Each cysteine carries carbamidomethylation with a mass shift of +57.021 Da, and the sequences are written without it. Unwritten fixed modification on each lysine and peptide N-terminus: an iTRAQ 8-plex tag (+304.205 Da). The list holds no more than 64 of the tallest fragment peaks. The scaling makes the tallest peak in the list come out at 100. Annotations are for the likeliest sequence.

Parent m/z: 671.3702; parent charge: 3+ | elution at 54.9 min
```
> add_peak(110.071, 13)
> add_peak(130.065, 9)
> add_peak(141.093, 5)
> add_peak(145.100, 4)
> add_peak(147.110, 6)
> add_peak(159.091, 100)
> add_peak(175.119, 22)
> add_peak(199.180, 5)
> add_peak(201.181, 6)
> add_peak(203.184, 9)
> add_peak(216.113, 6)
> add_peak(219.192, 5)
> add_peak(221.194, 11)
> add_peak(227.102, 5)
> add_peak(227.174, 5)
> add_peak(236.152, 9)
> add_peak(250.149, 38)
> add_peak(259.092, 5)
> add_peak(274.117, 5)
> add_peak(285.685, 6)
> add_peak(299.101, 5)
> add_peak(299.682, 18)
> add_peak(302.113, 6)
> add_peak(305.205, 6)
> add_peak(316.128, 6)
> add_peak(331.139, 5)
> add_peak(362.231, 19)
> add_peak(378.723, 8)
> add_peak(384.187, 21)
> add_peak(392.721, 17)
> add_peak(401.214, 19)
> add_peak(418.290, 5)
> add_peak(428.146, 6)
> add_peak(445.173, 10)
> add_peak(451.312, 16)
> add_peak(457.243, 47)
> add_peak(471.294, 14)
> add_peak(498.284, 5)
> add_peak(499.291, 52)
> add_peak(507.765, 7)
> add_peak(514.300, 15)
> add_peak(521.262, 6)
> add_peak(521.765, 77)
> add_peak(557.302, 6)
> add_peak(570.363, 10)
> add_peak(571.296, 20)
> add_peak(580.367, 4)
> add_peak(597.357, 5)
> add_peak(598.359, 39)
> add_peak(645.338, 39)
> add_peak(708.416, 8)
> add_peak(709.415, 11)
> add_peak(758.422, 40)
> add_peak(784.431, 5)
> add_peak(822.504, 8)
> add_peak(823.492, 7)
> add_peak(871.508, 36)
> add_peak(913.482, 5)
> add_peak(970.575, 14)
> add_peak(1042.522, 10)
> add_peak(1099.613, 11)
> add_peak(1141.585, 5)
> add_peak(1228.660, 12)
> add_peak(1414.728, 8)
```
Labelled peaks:
imm(W): 159.091
b6++: 521.765
b2+: 499.291
b5++: 457.243
y6+: 758.422
b3+: 598.359
y5+: 645.338
b2++: 250.149
y7+: 871.508
y1+: 175.119
y3-NH3+: 384.187
b7++: 571.296
y3+: 401.214
b1+: 362.231
b3++: 299.682
b4++: 392.721
y4+: 514.300
a2+: 471.294
y8+: 970.575
imm(H): 110.071
y10+: 1228.660
y9+: 1099.613
a3+: 570.363
b6+: 1042.522
internal WEE: 445.173
y11+: 1414.728
internal WE: 316.128
b4+: 784.431
b7+: 1141.585
internal LI: 227.174
internal EE: 259.092
internal PE: 227.102
internal LI-CO: 199.180
b5+: 913.482
Matches:
1. GHVWEEVLIMLPER	99%
Mods: only the fixed ones
Elemental formula: C85[13C]7H146N23[15N]O24S
Mass error: +1.0 ppm
Cleavages seen: 12 of 13
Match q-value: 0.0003
Source protein: Helicase SKI2W (C7M84_023820, A0A423U2T3)
Protein's organism: Penaeus vannamei
Neutral mass: 2011.089 Da

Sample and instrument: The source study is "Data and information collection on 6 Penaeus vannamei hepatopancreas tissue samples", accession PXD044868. The sample under study is from Penaeus vannamei. Sample details: material: hepatopancreas; treatment: white spot syndrome virus infection; time: 12 h post infection. Protein digestion was performed with trypsin. These spectra were measured on Q Exactive HF.